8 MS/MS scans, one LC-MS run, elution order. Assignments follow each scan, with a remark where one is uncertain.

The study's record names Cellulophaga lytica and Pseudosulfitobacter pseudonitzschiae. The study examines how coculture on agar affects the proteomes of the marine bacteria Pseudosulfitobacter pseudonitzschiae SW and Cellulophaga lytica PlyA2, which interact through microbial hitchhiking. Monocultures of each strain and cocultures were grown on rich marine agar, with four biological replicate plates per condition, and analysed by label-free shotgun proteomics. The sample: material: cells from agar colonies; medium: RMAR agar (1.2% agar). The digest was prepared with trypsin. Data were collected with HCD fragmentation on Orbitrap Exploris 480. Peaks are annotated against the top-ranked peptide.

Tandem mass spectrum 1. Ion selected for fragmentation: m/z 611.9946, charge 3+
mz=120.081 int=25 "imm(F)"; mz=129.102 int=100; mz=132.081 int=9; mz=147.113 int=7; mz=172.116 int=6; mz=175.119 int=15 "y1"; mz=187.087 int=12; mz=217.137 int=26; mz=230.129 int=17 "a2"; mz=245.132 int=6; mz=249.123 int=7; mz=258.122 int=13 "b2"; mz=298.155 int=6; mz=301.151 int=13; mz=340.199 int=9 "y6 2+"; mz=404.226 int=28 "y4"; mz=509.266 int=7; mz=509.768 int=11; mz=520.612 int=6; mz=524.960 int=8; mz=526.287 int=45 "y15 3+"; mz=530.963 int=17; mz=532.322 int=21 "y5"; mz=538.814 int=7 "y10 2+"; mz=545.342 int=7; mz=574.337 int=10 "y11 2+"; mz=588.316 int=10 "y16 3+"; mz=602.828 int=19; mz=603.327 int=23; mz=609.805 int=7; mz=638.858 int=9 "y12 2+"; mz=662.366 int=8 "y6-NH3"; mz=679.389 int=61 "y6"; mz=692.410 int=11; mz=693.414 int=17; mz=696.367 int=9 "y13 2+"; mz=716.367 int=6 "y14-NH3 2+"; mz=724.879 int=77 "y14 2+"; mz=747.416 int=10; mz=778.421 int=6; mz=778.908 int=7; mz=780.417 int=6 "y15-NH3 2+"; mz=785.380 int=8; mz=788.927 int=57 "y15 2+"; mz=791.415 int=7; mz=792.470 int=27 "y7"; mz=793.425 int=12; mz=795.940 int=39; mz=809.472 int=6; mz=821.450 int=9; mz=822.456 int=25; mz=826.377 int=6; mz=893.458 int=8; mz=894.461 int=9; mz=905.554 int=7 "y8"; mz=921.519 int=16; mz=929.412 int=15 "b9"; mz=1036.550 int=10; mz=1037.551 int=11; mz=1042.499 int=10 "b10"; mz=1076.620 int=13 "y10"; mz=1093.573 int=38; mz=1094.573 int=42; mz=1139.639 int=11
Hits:
  AWKGDEAGNLIFKGTAR, confident
Theoretical neutral mass: 1832.9533 Da | Protein: 3-oxoacid CoA-transferase, A subunit (Celly_1412, F0RHX5) | Position in protein: 157-173 | Taxon: Cellulophaga lytica | Order taken from the database: G8-N9, G14-A16
Likely interfering peptide: KGDVEFSVLAR, 2+, precursor 610.84. Ions: b3 = 301.151 | y5 = 545.342 | y6 = 692.410 | y7 = 821.450

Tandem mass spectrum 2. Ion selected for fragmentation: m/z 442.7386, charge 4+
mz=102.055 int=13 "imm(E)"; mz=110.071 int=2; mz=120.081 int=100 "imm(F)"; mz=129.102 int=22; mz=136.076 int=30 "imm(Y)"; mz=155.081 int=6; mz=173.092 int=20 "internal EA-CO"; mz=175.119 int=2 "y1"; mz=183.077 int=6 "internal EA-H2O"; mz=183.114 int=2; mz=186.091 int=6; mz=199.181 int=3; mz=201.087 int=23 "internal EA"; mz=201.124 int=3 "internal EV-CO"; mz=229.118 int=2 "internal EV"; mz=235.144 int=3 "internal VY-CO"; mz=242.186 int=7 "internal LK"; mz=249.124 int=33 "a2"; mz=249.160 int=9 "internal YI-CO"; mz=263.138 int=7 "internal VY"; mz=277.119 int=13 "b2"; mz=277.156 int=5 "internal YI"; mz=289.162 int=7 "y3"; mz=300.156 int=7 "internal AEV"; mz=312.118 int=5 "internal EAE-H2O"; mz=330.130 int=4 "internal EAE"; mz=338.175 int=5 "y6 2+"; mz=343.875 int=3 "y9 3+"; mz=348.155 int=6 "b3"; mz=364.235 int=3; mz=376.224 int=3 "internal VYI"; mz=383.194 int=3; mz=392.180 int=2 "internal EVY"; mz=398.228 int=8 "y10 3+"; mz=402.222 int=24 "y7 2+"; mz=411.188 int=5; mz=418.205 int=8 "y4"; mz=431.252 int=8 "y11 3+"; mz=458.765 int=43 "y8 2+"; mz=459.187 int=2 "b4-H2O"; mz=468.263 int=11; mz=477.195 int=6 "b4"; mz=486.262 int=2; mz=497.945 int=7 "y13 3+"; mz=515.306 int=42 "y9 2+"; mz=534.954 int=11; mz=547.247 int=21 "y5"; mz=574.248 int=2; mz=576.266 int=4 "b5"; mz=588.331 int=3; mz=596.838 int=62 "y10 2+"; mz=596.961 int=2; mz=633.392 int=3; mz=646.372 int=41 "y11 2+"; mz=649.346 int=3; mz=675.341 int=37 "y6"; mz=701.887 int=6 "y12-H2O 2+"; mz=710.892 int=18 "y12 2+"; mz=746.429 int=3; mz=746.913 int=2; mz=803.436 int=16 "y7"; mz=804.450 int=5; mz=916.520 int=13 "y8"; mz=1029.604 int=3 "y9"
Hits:
  FEAEVYILKKEEGGR, confident
Theoretical neutral mass: 1766.9203 Da | Protein: Elongation factor Tu (tuf, F0RA37) | Position in protein: 306-320 | Taxon: Cellulophaga lytica | Order taken from the database: F1-E2

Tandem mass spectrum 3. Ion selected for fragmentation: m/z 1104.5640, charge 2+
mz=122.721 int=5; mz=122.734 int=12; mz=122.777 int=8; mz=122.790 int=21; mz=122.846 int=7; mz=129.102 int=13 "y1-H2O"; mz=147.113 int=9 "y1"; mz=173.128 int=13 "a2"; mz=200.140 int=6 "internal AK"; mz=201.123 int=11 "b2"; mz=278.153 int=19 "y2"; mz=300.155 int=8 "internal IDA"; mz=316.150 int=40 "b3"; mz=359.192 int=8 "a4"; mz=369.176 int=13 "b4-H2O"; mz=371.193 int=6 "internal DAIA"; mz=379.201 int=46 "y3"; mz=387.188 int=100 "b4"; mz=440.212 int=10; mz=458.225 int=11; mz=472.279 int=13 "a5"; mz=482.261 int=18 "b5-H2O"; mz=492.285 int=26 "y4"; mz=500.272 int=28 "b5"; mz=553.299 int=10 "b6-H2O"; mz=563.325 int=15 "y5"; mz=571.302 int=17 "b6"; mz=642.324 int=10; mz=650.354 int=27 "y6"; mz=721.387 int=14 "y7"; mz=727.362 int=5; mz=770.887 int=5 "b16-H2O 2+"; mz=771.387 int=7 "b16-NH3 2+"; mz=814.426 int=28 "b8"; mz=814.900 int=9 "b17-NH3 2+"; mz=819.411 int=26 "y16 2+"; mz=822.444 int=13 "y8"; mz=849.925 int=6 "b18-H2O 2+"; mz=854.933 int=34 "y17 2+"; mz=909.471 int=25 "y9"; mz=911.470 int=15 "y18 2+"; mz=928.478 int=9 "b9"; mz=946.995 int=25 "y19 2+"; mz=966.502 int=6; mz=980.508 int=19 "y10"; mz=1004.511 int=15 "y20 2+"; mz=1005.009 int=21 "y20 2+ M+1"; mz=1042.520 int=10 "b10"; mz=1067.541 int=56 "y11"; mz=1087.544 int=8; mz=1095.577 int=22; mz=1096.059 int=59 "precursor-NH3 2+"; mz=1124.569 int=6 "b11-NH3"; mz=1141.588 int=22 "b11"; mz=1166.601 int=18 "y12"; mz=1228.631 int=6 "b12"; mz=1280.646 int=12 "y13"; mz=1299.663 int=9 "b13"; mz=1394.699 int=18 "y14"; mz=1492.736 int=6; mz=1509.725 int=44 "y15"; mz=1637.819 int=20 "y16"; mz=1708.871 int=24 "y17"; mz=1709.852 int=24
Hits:
  SIDAIAKDNNVSASTASALTMK, confident
Theoretical neutral mass: 2207.1104 Da | Protein: Periplasmic chaperone PpiD (Celly_0796, F0RCF1) | Position in protein: 590-611 | Taxon: Cellulophaga lytica | Order taken from the database: S1-I2

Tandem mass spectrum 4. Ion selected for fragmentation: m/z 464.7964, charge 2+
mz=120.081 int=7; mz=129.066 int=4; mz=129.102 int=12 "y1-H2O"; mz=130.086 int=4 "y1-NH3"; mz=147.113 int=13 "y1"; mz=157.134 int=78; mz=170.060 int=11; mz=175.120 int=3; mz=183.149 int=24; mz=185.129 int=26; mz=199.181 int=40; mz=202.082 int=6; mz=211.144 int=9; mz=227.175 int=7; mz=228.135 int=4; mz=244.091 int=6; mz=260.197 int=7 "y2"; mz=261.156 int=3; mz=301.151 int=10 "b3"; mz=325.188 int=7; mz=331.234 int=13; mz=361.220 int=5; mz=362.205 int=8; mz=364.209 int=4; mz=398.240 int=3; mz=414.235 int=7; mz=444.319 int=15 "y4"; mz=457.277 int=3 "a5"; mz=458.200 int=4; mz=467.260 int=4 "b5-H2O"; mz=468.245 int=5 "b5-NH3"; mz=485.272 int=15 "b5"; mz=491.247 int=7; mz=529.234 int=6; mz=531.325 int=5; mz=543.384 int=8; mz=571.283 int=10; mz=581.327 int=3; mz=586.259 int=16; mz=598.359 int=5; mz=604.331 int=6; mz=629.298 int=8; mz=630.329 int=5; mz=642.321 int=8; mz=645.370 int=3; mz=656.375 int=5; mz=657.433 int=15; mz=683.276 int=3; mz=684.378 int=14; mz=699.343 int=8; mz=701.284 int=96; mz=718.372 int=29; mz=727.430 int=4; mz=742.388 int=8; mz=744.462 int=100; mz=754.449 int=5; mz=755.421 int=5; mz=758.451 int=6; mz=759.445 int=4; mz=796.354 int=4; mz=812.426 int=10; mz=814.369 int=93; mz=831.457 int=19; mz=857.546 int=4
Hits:
  KDGALAILK, tentative
  KDGALIALK, doubtful

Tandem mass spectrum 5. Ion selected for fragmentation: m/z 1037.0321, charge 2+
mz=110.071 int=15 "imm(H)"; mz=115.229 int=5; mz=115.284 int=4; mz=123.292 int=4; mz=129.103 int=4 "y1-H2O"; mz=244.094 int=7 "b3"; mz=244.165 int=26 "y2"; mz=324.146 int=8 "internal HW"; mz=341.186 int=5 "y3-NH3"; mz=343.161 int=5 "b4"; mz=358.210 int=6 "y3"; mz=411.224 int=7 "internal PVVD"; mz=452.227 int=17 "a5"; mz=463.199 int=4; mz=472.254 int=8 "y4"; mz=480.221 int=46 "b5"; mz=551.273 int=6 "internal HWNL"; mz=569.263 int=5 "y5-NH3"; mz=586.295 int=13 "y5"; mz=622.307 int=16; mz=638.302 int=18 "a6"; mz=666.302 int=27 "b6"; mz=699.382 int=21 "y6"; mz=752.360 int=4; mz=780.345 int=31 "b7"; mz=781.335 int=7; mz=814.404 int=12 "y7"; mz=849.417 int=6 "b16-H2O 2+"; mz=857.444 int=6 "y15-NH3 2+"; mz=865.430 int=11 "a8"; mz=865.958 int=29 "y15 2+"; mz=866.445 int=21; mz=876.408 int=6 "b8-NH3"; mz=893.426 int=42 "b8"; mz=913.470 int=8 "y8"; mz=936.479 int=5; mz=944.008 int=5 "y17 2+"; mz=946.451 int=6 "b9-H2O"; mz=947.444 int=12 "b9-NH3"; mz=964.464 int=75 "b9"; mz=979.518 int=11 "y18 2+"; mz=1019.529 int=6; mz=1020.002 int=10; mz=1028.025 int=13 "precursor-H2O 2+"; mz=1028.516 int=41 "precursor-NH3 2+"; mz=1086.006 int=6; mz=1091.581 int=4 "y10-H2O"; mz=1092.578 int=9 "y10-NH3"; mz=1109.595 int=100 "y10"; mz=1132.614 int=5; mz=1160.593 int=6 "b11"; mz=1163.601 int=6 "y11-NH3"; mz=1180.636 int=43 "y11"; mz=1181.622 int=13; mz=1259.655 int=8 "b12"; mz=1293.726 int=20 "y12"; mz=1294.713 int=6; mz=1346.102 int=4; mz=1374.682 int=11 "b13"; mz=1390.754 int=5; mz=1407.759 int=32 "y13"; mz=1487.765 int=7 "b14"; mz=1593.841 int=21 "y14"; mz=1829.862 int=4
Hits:
  DAGVHWNLAPVVDINNNPK, confident
Theoretical neutral mass: 2072.0439 Da | Protein: beta-N-acetylhexosaminidase (Celly_0240, F0RH37) | Position in protein: 188-206 | Taxon: Cellulophaga lytica | Order taken from the database: P10-V11, P18-K19

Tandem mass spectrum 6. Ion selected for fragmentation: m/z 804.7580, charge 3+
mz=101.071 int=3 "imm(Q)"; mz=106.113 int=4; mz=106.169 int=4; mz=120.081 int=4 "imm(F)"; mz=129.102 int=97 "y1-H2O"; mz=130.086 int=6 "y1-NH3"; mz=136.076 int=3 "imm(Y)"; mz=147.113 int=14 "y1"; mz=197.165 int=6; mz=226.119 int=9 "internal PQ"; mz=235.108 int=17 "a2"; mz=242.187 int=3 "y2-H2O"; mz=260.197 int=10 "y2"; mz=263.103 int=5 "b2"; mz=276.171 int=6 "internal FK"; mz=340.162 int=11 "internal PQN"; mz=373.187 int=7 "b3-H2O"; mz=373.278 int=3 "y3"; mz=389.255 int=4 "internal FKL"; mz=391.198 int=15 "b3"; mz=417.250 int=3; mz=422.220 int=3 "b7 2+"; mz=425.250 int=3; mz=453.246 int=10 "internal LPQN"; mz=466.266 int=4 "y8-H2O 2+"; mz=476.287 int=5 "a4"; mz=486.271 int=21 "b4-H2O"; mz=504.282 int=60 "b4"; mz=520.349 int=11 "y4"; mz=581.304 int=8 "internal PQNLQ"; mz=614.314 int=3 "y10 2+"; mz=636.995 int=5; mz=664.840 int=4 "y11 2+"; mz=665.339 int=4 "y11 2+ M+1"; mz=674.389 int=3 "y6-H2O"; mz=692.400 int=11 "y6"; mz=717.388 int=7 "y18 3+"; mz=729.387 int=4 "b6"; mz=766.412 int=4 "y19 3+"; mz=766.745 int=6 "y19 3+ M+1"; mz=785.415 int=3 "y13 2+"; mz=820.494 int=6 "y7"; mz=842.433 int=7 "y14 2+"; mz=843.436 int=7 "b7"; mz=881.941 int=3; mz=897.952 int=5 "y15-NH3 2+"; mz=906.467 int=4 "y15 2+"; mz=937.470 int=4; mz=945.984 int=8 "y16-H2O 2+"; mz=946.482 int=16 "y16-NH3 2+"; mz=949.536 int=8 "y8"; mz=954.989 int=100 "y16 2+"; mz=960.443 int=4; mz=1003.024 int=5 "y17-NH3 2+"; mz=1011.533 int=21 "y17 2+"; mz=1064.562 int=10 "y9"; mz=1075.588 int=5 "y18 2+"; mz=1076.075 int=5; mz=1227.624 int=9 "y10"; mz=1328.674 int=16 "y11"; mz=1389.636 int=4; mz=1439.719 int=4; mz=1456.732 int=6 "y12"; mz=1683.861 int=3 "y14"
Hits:
  DFKLPQNLQTYDEKGDFLIK, confident
Theoretical neutral mass: 2411.2373 Da | Protein: Homogentisate 12-dioxygenase (Celly_0865, F0RD10) | Position in protein: 200-219 | Taxon: Cellulophaga lytica | Order taken from the database: G15-D16

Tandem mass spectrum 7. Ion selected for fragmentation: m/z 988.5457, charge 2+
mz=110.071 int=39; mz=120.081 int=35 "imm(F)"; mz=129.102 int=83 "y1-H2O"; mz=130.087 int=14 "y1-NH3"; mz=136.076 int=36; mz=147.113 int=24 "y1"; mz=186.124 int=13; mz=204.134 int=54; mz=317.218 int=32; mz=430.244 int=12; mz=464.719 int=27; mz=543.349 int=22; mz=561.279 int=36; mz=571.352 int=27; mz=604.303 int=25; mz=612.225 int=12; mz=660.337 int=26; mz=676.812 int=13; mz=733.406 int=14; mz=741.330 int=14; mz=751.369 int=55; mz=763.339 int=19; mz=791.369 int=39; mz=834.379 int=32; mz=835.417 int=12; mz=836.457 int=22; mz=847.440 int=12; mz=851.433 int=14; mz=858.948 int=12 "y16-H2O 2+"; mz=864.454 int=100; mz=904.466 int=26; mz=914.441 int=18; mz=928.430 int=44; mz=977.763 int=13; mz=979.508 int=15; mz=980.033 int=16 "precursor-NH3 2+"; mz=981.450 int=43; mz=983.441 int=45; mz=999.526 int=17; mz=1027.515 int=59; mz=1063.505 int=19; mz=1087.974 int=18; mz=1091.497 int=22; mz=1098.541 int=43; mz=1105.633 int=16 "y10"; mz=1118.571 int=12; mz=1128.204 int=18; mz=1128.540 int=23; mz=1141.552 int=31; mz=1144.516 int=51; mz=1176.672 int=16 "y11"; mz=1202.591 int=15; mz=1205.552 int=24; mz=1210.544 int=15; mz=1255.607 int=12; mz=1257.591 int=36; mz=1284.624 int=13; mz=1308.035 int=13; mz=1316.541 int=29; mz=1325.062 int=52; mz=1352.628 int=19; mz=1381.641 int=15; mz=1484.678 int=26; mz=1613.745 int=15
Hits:
  KLESDLNAGLIDNFSIVK, tentative
Likely interfering peptide: RFNWFLYNNNDEFNYHMNNDLGK, 3+, precursor 989.11. Ions: y2 = 204.134 | y3 = 317.218 | b4 = 604.303 | b5 = 751.369 | y7 = 791.369 | b6 = 864.454 | y8 = 928.430 | b7 = 1027.515 | y9 = 1091.497 | b8 = 1141.552 | b9 = 1255.607 | b11 = 1484.678

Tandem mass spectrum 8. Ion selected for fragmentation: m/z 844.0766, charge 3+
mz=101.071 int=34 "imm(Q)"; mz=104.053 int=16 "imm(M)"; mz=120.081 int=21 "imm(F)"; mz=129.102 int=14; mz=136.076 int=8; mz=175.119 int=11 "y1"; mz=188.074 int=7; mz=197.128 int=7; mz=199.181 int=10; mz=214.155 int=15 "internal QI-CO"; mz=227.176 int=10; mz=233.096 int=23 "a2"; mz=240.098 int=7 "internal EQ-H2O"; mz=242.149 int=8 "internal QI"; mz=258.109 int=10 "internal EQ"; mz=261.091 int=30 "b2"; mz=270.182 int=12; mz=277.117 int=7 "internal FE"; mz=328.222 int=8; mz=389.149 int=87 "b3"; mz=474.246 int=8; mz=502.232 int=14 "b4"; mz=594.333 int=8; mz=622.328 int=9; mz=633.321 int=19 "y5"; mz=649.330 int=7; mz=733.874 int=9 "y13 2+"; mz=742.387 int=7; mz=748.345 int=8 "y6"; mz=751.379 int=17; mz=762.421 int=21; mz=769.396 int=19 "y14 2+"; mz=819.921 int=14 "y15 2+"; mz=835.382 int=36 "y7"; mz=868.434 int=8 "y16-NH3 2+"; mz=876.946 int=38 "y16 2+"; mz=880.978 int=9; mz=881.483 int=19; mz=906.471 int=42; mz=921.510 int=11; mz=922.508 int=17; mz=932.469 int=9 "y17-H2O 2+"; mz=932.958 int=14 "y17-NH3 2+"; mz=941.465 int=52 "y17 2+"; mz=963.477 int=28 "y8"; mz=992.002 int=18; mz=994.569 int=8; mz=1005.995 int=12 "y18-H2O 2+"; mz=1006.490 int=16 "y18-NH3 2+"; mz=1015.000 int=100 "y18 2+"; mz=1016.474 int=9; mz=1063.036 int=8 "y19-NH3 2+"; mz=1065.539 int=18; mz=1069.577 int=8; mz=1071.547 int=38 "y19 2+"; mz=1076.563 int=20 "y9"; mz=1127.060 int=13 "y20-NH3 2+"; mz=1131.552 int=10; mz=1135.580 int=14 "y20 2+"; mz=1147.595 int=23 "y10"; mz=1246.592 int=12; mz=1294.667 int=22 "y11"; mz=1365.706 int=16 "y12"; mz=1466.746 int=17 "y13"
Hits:
  MEQIFENTATAFALKSDSELER, confident
Theoretical neutral mass: 2529.2057 Da | Protein: Proline dehydrogenase (Celly_2975, F0RCR0) | Position in protein: 1-22 | Taxon: Cellulophaga lytica | Order taken from the database: M1-E2, S18-E21